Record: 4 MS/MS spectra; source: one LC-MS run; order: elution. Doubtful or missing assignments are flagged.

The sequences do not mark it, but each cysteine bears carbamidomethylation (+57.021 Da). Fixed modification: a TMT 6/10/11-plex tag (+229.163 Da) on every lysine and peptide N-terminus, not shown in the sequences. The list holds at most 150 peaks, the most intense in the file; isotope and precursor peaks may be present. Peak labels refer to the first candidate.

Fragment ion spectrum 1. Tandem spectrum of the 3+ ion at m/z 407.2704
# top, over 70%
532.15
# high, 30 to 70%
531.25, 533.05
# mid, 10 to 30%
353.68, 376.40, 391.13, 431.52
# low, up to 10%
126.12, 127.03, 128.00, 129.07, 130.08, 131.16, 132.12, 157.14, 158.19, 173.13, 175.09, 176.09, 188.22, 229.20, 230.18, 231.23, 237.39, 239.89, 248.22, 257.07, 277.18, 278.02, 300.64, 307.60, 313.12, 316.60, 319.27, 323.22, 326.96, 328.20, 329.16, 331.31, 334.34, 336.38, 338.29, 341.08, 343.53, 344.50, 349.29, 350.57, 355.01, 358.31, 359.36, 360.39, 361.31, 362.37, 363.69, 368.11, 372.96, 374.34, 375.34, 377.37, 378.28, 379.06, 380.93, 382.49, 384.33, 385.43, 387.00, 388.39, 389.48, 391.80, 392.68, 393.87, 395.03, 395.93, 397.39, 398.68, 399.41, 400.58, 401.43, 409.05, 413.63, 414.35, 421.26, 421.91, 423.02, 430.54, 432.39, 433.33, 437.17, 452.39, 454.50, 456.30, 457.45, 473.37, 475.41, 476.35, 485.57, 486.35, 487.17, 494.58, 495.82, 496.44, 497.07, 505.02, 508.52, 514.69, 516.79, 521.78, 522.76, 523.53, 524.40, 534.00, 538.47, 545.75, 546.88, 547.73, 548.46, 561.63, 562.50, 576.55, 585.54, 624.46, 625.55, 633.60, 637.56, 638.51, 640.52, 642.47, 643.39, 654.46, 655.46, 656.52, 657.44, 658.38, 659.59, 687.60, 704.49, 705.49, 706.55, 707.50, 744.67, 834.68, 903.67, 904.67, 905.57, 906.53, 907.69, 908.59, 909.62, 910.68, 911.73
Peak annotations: no assignments
Peptide call: no peptide assigned

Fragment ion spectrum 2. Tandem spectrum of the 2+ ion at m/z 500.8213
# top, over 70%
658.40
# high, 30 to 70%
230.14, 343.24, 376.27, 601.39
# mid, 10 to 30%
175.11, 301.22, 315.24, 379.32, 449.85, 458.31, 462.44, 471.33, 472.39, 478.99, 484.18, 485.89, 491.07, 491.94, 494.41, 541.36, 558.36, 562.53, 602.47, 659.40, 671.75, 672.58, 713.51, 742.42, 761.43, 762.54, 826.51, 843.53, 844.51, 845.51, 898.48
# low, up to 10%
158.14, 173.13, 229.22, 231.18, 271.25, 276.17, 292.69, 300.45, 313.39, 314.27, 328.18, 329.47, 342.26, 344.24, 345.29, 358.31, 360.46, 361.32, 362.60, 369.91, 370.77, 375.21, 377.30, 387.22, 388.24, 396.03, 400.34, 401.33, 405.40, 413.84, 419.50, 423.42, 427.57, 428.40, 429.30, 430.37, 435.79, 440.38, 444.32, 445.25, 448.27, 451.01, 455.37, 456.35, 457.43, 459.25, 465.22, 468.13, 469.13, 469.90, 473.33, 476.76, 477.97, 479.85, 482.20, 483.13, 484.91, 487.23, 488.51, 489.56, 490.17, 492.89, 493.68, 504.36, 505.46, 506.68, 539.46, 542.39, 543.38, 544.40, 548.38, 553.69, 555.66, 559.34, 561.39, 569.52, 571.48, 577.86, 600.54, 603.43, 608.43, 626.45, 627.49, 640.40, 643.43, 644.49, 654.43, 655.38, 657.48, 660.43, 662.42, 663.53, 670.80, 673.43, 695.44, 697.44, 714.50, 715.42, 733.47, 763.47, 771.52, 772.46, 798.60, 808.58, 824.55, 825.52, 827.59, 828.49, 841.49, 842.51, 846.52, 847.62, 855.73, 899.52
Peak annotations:
y1 175.11
y3 375.21
y5 561.39
y6 658.40
b1 343.24
b3 539.46
b4 626.45
b5 713.51
b6 826.51
y4-17 445.25
y6-18 640.40
b4-18 608.43
b5-18 695.44
a1 315.24
prec-18^2 491.94
b4+i 627.49
y6+i 659.40
b5+i 714.50
b6+i 827.59
Peptide call: LPVSSLR (probable, 85%) or anything else (unlikely, 15%)
PTMs: only the fixed ones

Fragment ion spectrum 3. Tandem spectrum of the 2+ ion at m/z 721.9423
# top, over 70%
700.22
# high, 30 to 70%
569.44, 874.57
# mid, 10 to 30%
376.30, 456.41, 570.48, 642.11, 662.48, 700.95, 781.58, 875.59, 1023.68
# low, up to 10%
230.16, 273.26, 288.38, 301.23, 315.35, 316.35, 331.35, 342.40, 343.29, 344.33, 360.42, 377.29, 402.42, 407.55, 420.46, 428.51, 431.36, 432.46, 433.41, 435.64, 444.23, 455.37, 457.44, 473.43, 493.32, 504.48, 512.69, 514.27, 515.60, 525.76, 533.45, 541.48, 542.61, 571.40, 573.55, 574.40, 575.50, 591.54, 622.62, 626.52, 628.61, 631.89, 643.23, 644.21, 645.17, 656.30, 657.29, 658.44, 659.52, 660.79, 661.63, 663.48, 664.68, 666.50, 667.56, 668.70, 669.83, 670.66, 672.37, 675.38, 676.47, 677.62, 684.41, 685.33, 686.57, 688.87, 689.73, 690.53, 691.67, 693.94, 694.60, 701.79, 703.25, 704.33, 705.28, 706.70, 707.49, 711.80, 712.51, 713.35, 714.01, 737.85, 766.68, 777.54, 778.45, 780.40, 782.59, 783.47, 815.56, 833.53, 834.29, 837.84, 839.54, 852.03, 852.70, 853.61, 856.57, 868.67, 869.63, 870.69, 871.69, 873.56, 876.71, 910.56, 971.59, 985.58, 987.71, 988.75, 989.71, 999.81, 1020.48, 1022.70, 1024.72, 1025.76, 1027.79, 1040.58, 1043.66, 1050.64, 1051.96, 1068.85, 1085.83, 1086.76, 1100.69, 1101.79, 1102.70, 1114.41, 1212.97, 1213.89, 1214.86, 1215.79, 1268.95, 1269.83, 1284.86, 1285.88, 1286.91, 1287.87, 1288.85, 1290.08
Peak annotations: no assignments
Peptide call: unknown

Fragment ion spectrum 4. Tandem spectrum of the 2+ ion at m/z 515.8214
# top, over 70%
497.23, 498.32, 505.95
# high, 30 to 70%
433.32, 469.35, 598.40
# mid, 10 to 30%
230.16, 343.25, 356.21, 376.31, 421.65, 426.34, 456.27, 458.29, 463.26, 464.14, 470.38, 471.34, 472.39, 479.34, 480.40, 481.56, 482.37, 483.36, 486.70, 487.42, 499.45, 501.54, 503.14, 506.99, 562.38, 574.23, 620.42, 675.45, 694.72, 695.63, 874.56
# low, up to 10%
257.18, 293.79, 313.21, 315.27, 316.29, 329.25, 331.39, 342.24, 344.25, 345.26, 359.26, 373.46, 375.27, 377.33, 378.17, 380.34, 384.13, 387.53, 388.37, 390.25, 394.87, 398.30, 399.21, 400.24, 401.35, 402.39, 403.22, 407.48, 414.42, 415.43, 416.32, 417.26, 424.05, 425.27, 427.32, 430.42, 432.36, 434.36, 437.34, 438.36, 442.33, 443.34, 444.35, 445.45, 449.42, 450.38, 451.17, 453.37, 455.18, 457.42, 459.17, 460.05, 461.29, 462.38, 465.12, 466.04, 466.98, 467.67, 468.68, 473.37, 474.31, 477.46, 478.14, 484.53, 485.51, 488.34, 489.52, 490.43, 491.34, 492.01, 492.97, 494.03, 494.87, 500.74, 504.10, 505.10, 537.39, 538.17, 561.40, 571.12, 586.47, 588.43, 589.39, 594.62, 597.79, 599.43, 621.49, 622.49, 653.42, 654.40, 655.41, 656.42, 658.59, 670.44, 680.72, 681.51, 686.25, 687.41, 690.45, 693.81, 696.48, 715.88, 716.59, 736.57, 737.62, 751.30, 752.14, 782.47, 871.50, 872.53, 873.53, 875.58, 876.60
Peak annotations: no assignments
Peptide call: not identified

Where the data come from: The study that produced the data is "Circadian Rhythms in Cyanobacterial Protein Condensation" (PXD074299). The analysed material came from Synechococcus elongatus PCC 7942 = FACHB-805. Recorded for this sample: strain: PCC 7942; time: dusk; extract: insoluble pellet fraction. For digestion, trypsin was used. Mass spectrometer Orbitrap Fusion Lumos, fragmentation CID. Fragment tolerance: 0.5 m/z.